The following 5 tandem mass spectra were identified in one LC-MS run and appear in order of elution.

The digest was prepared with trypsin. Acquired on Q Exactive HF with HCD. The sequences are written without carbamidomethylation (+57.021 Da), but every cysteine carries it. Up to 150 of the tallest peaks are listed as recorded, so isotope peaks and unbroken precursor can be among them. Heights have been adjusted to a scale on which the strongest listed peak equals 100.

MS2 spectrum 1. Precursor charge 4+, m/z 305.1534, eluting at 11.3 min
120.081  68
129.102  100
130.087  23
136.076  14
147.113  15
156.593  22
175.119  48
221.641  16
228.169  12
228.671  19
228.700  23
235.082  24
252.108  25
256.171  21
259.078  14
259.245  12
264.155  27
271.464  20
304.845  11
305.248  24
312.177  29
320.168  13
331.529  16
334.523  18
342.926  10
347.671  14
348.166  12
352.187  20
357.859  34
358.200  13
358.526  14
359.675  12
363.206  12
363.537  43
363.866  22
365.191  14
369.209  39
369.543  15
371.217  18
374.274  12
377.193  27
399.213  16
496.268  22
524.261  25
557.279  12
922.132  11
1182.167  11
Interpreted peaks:
- 120.081: imm(F)
- 136.076: imm(Y)
- 156.593: y2^2
- 175.119: y1
- 312.177: y2
- 320.168: b2
- 347.671: y6^2
- 359.675: b6^2
- 377.193: b3
- 399.213: y3
- 496.268: a4
- 524.261: b4
- 557.279: y5
Putative peptide: RYGFHGTSHR (99%)
Formula: C53H76N20O14
Mass error: -0.4 ppm
Share of listed intensity explained: 31%
Bond coverage: 8 of 9

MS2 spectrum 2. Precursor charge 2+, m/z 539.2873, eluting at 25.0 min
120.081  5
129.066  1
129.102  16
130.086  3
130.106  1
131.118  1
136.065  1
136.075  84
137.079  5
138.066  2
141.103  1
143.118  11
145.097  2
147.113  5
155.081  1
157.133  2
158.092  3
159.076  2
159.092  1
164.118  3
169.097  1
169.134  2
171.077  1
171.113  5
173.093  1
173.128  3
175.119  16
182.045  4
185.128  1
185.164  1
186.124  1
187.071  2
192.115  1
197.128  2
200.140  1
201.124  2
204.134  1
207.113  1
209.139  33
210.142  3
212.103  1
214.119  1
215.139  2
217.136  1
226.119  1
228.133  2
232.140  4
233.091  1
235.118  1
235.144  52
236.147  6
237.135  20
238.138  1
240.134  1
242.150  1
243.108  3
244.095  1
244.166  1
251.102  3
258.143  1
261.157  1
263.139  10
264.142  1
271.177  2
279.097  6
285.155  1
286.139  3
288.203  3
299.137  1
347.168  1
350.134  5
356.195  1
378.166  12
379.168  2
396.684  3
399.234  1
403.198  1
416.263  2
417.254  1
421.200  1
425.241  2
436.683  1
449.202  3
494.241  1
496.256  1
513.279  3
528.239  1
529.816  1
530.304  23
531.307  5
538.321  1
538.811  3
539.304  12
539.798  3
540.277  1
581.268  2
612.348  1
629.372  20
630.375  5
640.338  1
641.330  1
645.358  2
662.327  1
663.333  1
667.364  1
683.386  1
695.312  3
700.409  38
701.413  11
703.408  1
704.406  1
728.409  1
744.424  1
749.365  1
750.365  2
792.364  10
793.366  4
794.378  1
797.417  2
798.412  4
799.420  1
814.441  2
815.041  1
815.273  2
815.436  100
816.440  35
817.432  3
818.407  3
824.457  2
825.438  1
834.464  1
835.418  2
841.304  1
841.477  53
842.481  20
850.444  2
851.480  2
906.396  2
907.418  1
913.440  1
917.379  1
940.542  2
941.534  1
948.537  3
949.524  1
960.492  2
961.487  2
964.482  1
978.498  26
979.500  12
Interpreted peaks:
- 136.075: imm(Y)
- 137.079: imm(Y) iso1
- 143.118: internal AV-CO
- 158.092: y1-NH3
- 159.076: internal DA-CO
- 171.113: internal AV
- 175.119: y1
- 186.124: internal VN-CO
- 187.071: internal DA
- 214.119: internal VN
- 235.144: a2
- 236.147: a2 iso1
- 242.150: internal QI
- 243.108: internal NQ
- 251.102: internal YD-CO
- 263.139: b2
- 264.142: b2 iso1
- 271.177: y2-NH3
- 279.097: internal YD
- 285.155: internal AVN
- 286.139: internal DAV
- 288.203: y2
- 350.134: internal YDA
- 356.195: internal NQI
- 378.166: b3
- 379.168: b3 iso1
- 399.234: y3-NH3
- 416.263: y3
- 449.202: b4
- 513.279: y4-NH3
- 530.304: y4
- 531.307: y4 iso1
- 612.348: y5-NH3
- 629.372: y5
- 630.375: y5 iso1
- 683.386: y6-NH3
- 700.409: y6
- 701.413: y6 iso1
- 798.412: y7-NH3
- 799.420: y7-NH3 iso1
- 815.436: y7
- 816.440: y7 iso1
- 960.492: y8-H2O
- 978.498: y8
- 979.500: y8 iso1
Putative peptide: VYDAVNQIR (99%)
Formula: C47H76N14O15
Mass error: -1.3 ppm
Share of listed intensity explained: 62%
Bond coverage: 8 of 8

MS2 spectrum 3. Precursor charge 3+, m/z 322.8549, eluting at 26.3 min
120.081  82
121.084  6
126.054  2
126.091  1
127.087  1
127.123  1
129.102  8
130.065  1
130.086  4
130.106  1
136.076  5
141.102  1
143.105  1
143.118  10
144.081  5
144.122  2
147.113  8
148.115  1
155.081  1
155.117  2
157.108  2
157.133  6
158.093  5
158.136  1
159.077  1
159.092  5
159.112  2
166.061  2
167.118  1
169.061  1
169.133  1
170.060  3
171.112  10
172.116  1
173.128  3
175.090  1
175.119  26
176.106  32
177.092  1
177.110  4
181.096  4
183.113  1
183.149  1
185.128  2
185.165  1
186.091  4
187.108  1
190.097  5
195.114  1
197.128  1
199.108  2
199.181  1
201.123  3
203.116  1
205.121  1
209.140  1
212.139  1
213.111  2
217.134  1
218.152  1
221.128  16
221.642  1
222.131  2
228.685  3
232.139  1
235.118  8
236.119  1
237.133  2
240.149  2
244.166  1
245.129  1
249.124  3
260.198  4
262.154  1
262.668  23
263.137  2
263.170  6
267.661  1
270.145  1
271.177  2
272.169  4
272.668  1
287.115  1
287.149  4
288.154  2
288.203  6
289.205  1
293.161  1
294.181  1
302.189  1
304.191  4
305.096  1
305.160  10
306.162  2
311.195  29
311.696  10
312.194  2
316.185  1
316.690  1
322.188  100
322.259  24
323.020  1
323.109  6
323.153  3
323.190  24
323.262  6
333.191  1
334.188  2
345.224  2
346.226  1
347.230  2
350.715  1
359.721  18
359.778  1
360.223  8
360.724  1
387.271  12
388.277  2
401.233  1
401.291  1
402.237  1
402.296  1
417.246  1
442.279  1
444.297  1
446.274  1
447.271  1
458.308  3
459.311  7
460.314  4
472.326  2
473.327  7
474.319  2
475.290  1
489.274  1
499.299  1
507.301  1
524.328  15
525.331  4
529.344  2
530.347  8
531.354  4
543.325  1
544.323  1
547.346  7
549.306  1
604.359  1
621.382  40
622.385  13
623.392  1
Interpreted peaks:
- 120.081: imm(F)
- 121.084: imm(F) iso1
- 157.108: y1-H2O
- 158.093: y1-NH3
- 167.118: internal PP-CO
- 171.112: internal TP-CO
- 172.116: internal TP-CO iso1
- 175.119: y1
- 181.096: internal TP-H2O
- 195.114: internal PP
- 199.108: internal TP
- 209.140: internal HV-CO
- 221.128: a2
- 222.131: a2 iso1
- 235.118: internal PH
- 237.133: internal HV
- 240.149: y6^3
- 249.124: b2
- 262.668: y4^2
- 263.170: y4^2 iso1
- 271.177: y2-NH3
- 288.203: y2
- 289.205: y2 iso1
- 311.195: y5^2
- 311.696: y5^2 iso1
- 334.188: internal PHV
- 359.721: y6^2
- 360.223: y6^2 iso1
- 360.724: y6^2 iso2
- 387.271: y3
- 388.277: y3 iso1
- 447.271: internal PHVI
- 507.301: y4-NH3
- 524.328: y4
- 525.331: y4 iso1
- 544.323: internal PPHVI
- 604.359: y5-NH3
- 621.382: y5
- 622.385: y5 iso1
- 623.392: y5 iso2
Putative peptide: FTPPHVIR (99%)
Formula: C46H71N13O10
Mass error: -1.9 ppm
Share of listed intensity explained: 47%
Bond coverage: 6 of 7

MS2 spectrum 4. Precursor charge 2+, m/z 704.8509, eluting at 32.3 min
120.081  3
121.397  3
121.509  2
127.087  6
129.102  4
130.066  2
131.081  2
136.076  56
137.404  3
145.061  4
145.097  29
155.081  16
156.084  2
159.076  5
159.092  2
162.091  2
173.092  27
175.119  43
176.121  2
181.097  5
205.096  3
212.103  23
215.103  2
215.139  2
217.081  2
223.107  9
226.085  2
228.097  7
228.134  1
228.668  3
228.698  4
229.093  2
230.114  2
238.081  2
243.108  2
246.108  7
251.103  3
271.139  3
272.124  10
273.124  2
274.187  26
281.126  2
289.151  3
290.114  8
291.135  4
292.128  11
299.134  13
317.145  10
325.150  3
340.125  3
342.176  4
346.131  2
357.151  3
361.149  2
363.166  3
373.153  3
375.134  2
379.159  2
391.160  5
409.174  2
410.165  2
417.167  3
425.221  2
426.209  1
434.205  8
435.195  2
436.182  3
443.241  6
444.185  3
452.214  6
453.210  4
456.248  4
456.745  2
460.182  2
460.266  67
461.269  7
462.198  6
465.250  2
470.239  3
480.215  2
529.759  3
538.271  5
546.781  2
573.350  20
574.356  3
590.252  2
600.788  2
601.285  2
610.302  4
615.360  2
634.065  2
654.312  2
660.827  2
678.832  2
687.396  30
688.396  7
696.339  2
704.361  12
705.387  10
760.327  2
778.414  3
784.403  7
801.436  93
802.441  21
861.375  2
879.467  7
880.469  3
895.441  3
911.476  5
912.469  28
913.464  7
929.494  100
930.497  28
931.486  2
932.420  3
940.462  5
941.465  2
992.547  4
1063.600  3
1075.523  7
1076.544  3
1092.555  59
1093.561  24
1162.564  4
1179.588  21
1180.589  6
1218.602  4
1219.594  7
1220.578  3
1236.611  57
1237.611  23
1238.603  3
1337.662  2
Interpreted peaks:
- 131.081: internal TG-CO
- 136.076: imm(Y)
- 145.061: internal GS
- 145.097: a2
- 155.081: b2-H2O
- 156.084: b2-H2O iso1
- 159.076: internal TG
- 159.092: imm(W)
- 173.092: b2
- 175.119: y1
- 176.121: y1 iso1
- 212.103: b3-H2O
- 223.107: internal SY-CO
- 228.097: internal TGS-H2O
- 228.134: internal NI
- 229.093: internal NN
- 230.114: b3
- 243.108: internal QN
- 246.108: internal TGS
- 251.103: internal SY
- 274.187: y2
- 289.151: a4
- 292.128: internal YQ
- 299.134: b4-H2O
- 317.145: b4
- 342.176: internal NNI
- 357.151: internal QNN
- 361.149: internal SYQ-H2O
- 379.159: internal SYQ
- 409.174: internal TGSY
- 436.182: internal GSYQ
- 443.241: y3-NH3
- 460.266: y3
- 461.269: y3 iso1
- 462.198: b5-H2O
- 465.250: y7^2
- 470.239: internal QNNI
- 538.271: y8-NH3^2
- 546.781: y8^2
- 573.350: y4
- 574.356: y4 iso1
- 590.252: b6-H2O
- 687.396: y5
- 688.396: y5 iso1
- 696.339: prec-NH3^2
- 784.403: y6-NH3
- 801.436: y6
- 802.441: y6 iso1
- 912.469: y7-NH3
- 913.464: y7-NH3 iso1
- 929.494: y7
- 930.497: y7 iso1
- 1075.523: y8-NH3
- 1092.555: y8
- 1093.561: y8 iso1
- 1162.564: y9-NH3
- 1179.588: y9
- 1180.589: y9 iso1
- 1218.602: y10-H2O
- 1219.594: y10-NH3
- 1236.611: y10
- 1237.611: y10 iso1
- 1337.662: y11
Putative peptide: ATGSYQNNIWVR (99%)
Formula: C62H93N19O19
Mass error: -1.6 ppm
Share of listed intensity explained: 80%
Bond coverage: 11 of 11

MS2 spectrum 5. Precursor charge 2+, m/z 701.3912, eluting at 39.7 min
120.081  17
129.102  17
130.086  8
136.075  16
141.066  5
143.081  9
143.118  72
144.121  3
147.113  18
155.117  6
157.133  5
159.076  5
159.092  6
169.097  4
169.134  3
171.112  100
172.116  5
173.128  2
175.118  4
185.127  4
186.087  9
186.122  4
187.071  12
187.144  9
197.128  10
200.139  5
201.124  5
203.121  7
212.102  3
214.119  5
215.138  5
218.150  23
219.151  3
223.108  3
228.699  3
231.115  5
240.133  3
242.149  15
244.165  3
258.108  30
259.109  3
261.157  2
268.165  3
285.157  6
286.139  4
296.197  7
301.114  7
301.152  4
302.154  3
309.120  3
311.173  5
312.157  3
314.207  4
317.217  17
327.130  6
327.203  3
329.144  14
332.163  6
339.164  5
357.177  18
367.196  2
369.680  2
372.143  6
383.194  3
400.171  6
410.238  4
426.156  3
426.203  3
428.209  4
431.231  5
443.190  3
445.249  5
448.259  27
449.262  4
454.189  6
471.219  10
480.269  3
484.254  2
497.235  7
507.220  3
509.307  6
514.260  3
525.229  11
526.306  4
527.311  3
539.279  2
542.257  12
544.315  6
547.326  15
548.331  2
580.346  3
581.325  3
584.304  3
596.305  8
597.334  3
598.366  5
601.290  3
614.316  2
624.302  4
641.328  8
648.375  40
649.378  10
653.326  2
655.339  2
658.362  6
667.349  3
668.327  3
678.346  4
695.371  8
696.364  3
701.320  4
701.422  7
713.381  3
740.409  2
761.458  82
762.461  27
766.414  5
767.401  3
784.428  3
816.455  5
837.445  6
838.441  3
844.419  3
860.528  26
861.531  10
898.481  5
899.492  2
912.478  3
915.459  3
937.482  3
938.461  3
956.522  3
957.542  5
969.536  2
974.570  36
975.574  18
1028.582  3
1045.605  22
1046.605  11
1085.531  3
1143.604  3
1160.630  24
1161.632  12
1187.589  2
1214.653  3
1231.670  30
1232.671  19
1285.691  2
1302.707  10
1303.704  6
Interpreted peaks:
- 129.102: y1-H2O
- 130.086: y1-NH3
- 143.081: internal AA
- 143.118: a2
- 144.121: a2 iso1
- 147.113: y1
- 159.076: internal AD-CO
- 171.112: b2
- 172.116: b2 iso1
- 186.087: internal AN
- 186.122: internal NV-CO
- 187.071: internal AD
- 187.144: internal IT-CO
- 197.128: internal IT-H2O
- 200.139: y2-H2O
- 201.124: y2-NH3
- 203.121: internal VM-CO
- 214.119: internal NV
- 215.138: internal IT
- 218.150: y2
- 219.151: y2 iso1
- 231.115: internal VM
- 242.149: b3
- 258.108: internal AAD
- 259.109: internal AAD iso1
- 285.157: internal ANV
- 296.197: internal VIT-H2O
- 301.114: internal DAN
- 302.154: internal MVA
- 314.207: internal VIT
- 317.217: y3
- 327.203: internal NVI
- 329.144: internal AADA
- 332.163: internal TVM
- 339.164: b4-H2O
- 357.177: b4
- 428.209: b5
- 431.231: y4-NH3
- 445.249: internal ITVM
- 448.259: y4
- 449.262: y4 iso1
- 514.260: a6
- 525.229: b6-NH3
- 542.257: b6
- 547.326: y5
- 548.331: y5 iso1
- 624.302: b7-NH3
- 641.328: b7
- 648.375: y6
- 649.378: y6 iso1
- 761.458: y7
- 762.461: y7 iso1
- 837.445: b9-H2O
- 838.441: b9-H2O iso1
- 860.528: y8
- 861.531: y8 iso1
- 957.542: y9-NH3
- 974.570: y9
- 975.574: y9 iso1
- 1028.582: y10-NH3
- 1045.605: y10
- 1046.605: y10 iso1
- 1143.604: y11-NH3
- 1160.630: y11
- 1161.632: y11 iso1
- 1214.653: y12-NH3
- 1231.670: y12
- 1232.671: y12 iso1
- 1285.691: y13-NH3
- 1302.707: y13
- 1303.704: y13 iso1
Putative peptide: VAADANVITVMVAK (99%)
Formula: C61H108N16O19S
Mass error: -1.3 ppm
Share of listed intensity explained: 75%
Bond coverage: 13 of 13